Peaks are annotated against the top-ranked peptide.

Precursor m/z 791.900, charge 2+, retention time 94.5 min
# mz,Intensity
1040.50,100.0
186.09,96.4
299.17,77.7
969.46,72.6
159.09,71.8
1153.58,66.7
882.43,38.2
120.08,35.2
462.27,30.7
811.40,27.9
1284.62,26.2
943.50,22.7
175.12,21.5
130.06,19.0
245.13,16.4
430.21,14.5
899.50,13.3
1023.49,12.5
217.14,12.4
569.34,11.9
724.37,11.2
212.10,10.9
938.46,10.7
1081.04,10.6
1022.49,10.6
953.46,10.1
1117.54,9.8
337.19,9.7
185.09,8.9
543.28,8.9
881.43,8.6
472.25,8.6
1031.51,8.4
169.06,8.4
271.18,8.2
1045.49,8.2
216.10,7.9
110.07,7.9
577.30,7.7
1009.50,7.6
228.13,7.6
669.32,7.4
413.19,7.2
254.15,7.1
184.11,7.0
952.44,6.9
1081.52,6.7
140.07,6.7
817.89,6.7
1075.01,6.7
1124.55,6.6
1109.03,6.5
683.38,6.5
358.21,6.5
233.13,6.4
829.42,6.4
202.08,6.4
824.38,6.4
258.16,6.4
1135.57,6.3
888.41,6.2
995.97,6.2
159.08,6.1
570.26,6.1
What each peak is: 120.08 (immonium F), 159.08 (AS internal), 169.06 (b2-NH3), 175.12 (y1), 186.09 (b2), 217.14 (LM-CO internal), 228.13 (NL internal), 245.13 (LM internal), 271.18 (a3), 299.17 (b3), 358.21 (LML internal), 413.19 (b4-NH3), 430.21 (b4), 462.27 (y4), 577.30 (y5), 724.37 (y6), 811.40 (y7), 882.43 (y8), 952.44 (y9-NH3), 969.46 (y9), 1022.49 (y10-H2O), 1023.49 (y10-H2O M+1), 1040.50 (y10), 1135.57 (y11-H2O), 1153.58 (y11), 1284.62 (y12)
Interpretation: ANLMLASASFDSTVR
Probability correct: 99%
Molecular formula: C67H111N19O23S; Calculated monoisotopic mass: 1581.7821 Da; Share of listed intensity explained: 65%; Cleavages seen: 11 of 14; Order not fixed by the main ion series: A1-N2, S12-V14

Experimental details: Organism: Mus musculus. Experimental condition: strain: Flp-In T-REx 293; material: cells; genotype: TBLR1 knockout; treatment: bait: wild-type TBLR1-mCherry. enzyme=trypsin. For these spectra the fragmentation method was HCD.